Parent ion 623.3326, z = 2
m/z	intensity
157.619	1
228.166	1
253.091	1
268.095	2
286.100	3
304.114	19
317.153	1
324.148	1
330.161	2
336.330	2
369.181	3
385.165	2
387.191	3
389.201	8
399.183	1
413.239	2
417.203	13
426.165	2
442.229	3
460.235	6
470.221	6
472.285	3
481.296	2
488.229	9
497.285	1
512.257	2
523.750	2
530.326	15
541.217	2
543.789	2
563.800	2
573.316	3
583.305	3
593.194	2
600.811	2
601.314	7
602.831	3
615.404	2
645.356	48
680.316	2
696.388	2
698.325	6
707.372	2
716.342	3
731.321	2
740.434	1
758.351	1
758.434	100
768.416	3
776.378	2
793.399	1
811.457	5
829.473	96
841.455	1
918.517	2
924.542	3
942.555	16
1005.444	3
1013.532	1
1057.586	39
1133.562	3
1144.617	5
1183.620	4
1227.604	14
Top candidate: TSDLALDLLER
Probability: 0.99
Lower-ranked matches: -
Share of listed intensity explained: 82%
From protein: Mitogen-activated protein kinase (PDIGIT_LOCUS8153, A0A9W4XRP6)
Taxon: Periconia digitata
Order not fixed by the main ion series: L8-R11
Marked peaks:
157.619	1	?
228.166	1	?
253.091	1	?
268.095	2	?
286.100	3	b3-H2O
304.114	19	b3
317.153	1	?
324.148	1	?
330.161	2	?
336.330	2	?
369.181	3	?
385.165	2	?
387.191	3	?
389.201	8	a4
399.183	1	b4-H2O
413.239	2	int DLAL
417.203	13	b4
426.165	2	?
442.229	3	?
460.235	6	a5
470.221	6	b5-H2O
472.285	3	?
481.296	2	?
488.229	9	b5
497.285	1	?
512.257	2	?
523.750	2	?
530.326	15	y4
541.217	2	?
543.789	2	?
563.800	2	y10-H2O²⁺
573.316	3	?
583.305	3	b6-H2O
593.194	2	?
600.811	2	?
601.314	7	b6
602.831	3	?
615.404	2	?
645.356	48	y5
680.316	2	?
696.388	2	?
698.325	6	b7-H2O
707.372	2	?
716.342	3	b7
731.321	2	?
740.434	1	y6-H2O
758.351	1	?
758.434	100	y6
768.416	3	?
776.378	2	?
793.399	1	?
811.457	5	y7-H2O
829.473	96	y7
841.455	1	?
918.517	2	?
924.542	3	y8-H2O
942.555	16	y8
1005.444	3	?
1013.532	1	?
1057.586	39	y9
1133.562	3	?
1144.617	5	y10
1183.620	4	?
1227.604	14	?

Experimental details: Source organism: Periconia digitata. Sample conditions: strain: Y3 (CNCM I-4278); material: mycelium. Protease: trypsin. The peptides were measured on timsTOF Pro.